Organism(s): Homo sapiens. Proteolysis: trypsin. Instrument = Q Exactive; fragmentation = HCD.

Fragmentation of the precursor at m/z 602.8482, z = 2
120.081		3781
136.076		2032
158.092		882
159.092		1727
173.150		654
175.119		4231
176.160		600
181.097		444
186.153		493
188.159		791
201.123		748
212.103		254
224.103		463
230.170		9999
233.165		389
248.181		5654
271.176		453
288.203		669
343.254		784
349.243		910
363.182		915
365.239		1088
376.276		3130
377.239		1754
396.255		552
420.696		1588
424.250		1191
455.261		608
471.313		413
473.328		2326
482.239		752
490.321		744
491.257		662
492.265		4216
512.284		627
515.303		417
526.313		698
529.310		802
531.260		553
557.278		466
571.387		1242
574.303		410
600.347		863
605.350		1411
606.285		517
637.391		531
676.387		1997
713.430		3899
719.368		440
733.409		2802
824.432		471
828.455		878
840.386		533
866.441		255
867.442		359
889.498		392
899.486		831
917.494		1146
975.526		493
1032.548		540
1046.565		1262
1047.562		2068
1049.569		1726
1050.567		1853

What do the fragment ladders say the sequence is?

Given a precursor m/z of 602.8482 and a charge of 2+, the neutral mass equals 1203.682 Da.

From the C-terminus, the y series, with water plus one proton (19.018) as its origin:
y1 175.119: +156.101 = R
y2 288.203: +113.084 = L/I
y? 529.310: +241.107 = a gap, left open
y? 600.347: +71.037 = A
y? 713.430: +113.083 = L/I
y? 828.455: +115.025 = D
From the last y ion to the intact peptide (MH+): 376.23 = F with the terminal +229.16

The b-ion series, read from the N-terminus, with a start of 1.007 (one proton):
b1 377.239: +376.232 = F with the terminal +229.16
b2 492.265: +115.026 = D
b3 605.350: +113.085 = L/I
b4 676.387: +71.037 = A
b5 733.409: +57.022 = G
b7 917.494: +184.085 = a gap, perhaps P + S
Remaining mass between the last b ion and MH+ - H2O: 269.18 = a gap, perhaps L/I + R

Partial sequence: (+229.16)-FDLAG[184.085 Da]LR. I and L are not distinguished.

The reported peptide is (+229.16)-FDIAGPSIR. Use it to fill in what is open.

The gap of 184.085 is PS, calculated 184.085.
Calculated mass 1203.681 Da; observed 1203.682 Da.

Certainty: 0.99
Peak identities: 120.081 -> imm F, 158.092 -> y1-NH3, 175.119 -> y1, 230.170 -> intact tag, 271.176 -> y2-NH3, 288.203 -> y2, 349.243 -> a1, 377.239 -> b1, 455.261 -> y4-NH3, 492.265 -> b2, 512.284 -> y5-NH3, 529.310 -> y5, 600.347 -> y6, 605.350 -> b3, 676.387 -> b4, 713.430 -> y7, 733.409 -> b5, 828.455 -> y8, 889.498 -> a7, 899.486 -> b7-H2O, 917.494 -> b7